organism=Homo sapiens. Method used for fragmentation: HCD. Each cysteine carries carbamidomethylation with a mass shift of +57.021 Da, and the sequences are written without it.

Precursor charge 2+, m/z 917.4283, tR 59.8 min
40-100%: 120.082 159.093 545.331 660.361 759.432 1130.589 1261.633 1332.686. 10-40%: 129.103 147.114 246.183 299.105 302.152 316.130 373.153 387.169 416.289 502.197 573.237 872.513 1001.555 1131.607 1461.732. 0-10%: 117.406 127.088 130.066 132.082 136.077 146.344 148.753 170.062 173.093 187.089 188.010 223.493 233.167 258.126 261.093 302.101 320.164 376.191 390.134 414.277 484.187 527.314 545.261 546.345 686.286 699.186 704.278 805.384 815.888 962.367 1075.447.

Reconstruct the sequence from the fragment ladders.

With a charge of 2+, the precursor at m/z 917.4283 amounts to 1832.842 Da as a neutral molecule.

y fragments, read from the C-terminus, starting with one water and one proton (19.018):
y1 147.114: +128.096 = K
y2 246.183: +99.069 = V
y4 416.289: +170.106 = a mass that would fit A + V, or G + L/I
y5 545.331: +129.042 = E
y6 660.361: +115.030 = D
y7 759.432: +99.071 = V
y8 872.513: +113.081 = L/I
y9 1001.555: +129.042 = E
y10 1130.589: +129.034 = E
y11 1261.633: +131.044 = M
y12 1332.686: +71.053 = A
y13 1461.732: +129.046 = E
Mass difference, last y ion to MH+: 372.12 = a stretch that the mass alone does not identify

b ions: N-terminus first, starting mass one proton (1.007):
b? 373.153: +372.146 = possibly W + W
b? 502.197: +129.044 = E
b? 573.237: +71.040 = A
b? 704.278: +131.041 = M
b? 962.367: +258.089 = possibly E + E
b? 1075.447: +113.080 = L/I

Combined: <gap 372.146>EAMEELVDE<gap 170.106>VK. These steps give only the mass of each gap. L = Leu or Ile.

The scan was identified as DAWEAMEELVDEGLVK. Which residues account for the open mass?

372.146: DAW, 372.143 by calculation
170.106: GL, 170.106 by calculation
Calculated mass 1832.850 Da; observed 1832.842 Da.

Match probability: 90%
Assignments: 129.103 = y1-18 | 147.114 = y1 | 159.093 = W immonium | 246.183 = y2 | 258.126 = internal AW | 261.093 = internal ME | 302.101 = internal DEG | 316.130 = internal WE | 373.153 = b3 | 387.169 = internal AWE | 390.134 = internal MEE | 416.289 = y4 | 484.187 = b4-18 | 502.197 = b4 | 527.314 = y5-18 | 545.331 = y5 | 573.237 = b5 | 660.361 = y6 | 704.278 = b6 | 759.432 = y7 | 815.888 = y14-17^2 | 872.513 = y8 | 962.367 = b8 | 1001.555 = y9 | 1075.447 = b9 | 1130.589 = y10 | 1261.633 = y11 | 1332.686 = y12 | 1461.732 = y13